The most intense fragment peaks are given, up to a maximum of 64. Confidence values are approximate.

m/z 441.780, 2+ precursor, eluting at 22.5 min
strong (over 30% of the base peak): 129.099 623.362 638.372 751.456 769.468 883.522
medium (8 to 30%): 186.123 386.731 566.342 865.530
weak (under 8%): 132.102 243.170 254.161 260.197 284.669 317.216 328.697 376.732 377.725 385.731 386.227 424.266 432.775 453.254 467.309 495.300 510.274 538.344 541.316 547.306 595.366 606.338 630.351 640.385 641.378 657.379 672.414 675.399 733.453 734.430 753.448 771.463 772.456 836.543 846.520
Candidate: IPRGAAGKI (99%)
Monoisotopic mass: 881.5447 Da; Bonds covered: 7 of 8; Protein's organism: Homo sapiens; Order not shown by the fragments: R3-G4
Peak identities: 769.47: y8, 623.36: b7, 751.46: b8, 566.34: b6, 186.12: internal GK, 595.37: a7, 538.34: a6, 432.78: prec-H2O^2+, 510.27: internal PRGAAG, 132.10: y1, 260.20: y2, 495.30: b5, 606.34: b7-NH3, 317.22: y3, 254.16: internal PR, 453.25: internal PRGAA, 734.43: b8-NH3, 672.41: y7, 424.27: b4, 243.17: y2-NH3, 467.31: a5

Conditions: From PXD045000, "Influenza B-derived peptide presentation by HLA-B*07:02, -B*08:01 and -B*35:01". Sample from Homo sapiens. Sample details: strain: C1R.B*07:02; material: B-lymphoblastoid cells; genotype: transfected with HLA-B*07:02; treatment: uninfected; extract: HLA class I peptides immunopurified with W6/32 antibody; fraction: pool 8. A protease was not used on the sample before the peptides were measured. What were the spectra measured on? Q Exactive.